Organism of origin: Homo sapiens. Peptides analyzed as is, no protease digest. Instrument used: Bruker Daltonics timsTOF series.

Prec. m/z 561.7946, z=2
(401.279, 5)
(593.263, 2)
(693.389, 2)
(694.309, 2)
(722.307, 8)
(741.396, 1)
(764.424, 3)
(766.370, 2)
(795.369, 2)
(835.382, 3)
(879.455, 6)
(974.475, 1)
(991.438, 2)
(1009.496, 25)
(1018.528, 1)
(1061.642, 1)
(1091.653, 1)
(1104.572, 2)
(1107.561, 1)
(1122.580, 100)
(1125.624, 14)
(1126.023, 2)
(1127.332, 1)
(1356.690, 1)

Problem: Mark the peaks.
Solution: 401.279 y3, 593.263 b5, 693.389 y5, 694.309 a6, 722.307 b6, 764.424 y6, 835.382 b7, 879.455 y7, 974.475 b8-NH3, 1018.528 y8-NH3, 1122.580 precursor

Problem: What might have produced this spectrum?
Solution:
1. SRDAYEIRL: 99%